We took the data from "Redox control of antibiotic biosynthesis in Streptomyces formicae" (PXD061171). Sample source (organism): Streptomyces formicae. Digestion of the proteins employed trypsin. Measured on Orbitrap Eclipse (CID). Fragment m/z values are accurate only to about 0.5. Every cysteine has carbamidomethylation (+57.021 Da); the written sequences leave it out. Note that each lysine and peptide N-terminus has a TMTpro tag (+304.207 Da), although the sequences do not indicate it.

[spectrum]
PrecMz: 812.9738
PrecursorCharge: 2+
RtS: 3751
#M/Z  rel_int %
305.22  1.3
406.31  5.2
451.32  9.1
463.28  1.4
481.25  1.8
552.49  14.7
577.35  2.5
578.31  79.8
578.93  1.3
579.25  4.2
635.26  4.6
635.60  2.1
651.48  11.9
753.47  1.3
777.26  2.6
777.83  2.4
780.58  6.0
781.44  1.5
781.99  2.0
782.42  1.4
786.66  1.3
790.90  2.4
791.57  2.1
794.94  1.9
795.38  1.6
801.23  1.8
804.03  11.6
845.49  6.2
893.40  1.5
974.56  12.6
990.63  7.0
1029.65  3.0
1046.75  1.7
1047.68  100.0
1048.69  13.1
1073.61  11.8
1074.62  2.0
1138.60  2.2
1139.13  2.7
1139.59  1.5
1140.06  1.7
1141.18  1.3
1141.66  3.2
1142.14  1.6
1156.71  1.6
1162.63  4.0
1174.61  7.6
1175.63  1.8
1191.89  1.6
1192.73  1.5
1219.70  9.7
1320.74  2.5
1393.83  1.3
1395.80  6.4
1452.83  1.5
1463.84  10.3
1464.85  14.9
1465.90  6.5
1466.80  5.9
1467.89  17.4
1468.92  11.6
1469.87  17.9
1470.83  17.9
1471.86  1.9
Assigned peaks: {"y1 +K": 451.32, "y2 +T": 552.49, "y3 +V": 651.48, "y4 +E": 780.58, "y6 +PL": 990.63, "y7 +G": 1047.68, "y8 +D": 1162.63, "y9 +G": 1219.70, "b1 +T": 406.31, "b3 +GD": 578.31, "b4 +G": 635.26, "b6 +PL": 845.49, "b7 +E": 974.56, "b8 +V": 1073.61, "b9 +T": 1174.61, "y7-H2O": 1029.65, "parent-H2O²⁺": 804.03, "y4 isotope": 781.44, "y7 isotope": 1048.69, "b8 isotope": 1074.62, "b9 isotope": 1175.63}
Best hit: TGDGPLEVTK
Probability: 99%
Calculated mass: 1623.9329 Da
Matched intensity: 65%
Protein: DUF3117 domain-containing protein (J4032_06065, A0ABY3WHQ3)
Species: Streptomyces formicae
Precursor neutral mass: 1623.933 Da